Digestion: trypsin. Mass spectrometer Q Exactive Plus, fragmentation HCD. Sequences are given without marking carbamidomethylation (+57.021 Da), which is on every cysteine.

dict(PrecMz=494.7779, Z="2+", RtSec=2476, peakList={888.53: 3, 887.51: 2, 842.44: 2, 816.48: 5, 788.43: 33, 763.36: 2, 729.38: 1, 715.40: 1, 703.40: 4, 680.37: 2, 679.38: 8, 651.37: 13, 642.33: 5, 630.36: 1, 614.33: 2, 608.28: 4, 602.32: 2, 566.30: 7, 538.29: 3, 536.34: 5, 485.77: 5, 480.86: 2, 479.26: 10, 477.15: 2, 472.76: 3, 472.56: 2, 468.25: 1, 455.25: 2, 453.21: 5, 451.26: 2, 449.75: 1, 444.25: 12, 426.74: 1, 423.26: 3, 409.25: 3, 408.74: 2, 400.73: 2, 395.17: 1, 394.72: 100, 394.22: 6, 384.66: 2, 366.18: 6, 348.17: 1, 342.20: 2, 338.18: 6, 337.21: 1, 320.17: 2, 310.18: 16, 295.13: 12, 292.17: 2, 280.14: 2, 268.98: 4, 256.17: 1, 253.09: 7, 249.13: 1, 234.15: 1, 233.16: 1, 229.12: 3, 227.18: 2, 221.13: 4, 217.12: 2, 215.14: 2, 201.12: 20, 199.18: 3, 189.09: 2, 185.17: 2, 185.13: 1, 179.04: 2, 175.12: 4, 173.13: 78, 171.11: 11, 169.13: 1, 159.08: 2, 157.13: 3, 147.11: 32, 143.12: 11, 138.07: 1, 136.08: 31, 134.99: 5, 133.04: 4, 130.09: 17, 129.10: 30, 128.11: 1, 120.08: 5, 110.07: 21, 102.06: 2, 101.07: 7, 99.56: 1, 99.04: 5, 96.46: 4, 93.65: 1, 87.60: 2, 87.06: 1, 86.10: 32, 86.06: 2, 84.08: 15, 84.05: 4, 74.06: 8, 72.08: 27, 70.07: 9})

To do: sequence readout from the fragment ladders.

Precursor m/z 494.7779, charge 2+, neutral mass 987.541 Da.

y series (read from the C-terminus; start 19.018, water plus a proton):
y1 147.11: +128.09 = K
y2 310.18: +163.07 = Y
y3 423.26: +113.08 = L/I
y4 536.34: +113.08 = L/I
y5 651.37: +115.03 = D
y6 788.43: +137.06 = H
End of the y ladder to MH+: 200.12 = a gap that fits L/I + S, or T + V (order open)

b ions: N-terminus first, starting mass one proton (1.007):
b2 201.12: +200.11 = a gap that fits L/I + S, or T + V (order open)
b3 338.18: +137.06 = H
b4 453.21: +115.03 = D
b5 566.30: +113.09 = L/I
b6 679.38: +113.08 = L/I
b7 842.44: +163.06 = Y
Remaining mass between the last b ion and MH+ - H2O: 128.10 = K

The steps fix (200.11 Da)HDLLYK, where a mass stands for residues that they leave open. L is written for L/I.

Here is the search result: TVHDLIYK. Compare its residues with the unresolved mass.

TV accounts for the 200.11 gap (calc. 200.116).
Peptide mass: 987.539 Da (calculated).

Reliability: firm
Fragment matches: 147.11 y1; 310.18 y2; 423.26 y3; 536.34 y4; 651.37 y5; 788.43 y6; 394.72 y6²⁺; 444.25 y7²⁺; 201.12 b2; 338.18 b3; 453.21 b4; 566.30 b5; 679.38 b6; 842.44 b7; 129.10 y1-H2O; 130.09 y1-NH3; 292.17 y2-H2O; 320.17 b3-H2O; 74.06 a1; 173.13 a2; 485.77 prec-H2O²⁺; 199.18 internal LI-CO; 227.18 internal LI; 229.12 internal DL; 253.09 internal HD; 342.20 internal DLI; 366.18 internal HDL; 479.26 internal HDLI; 72.08 V immonium; 84.08 K-NH3 immonium; 86.10 L/I immonium; 110.07 H immonium; 136.08 Y immonium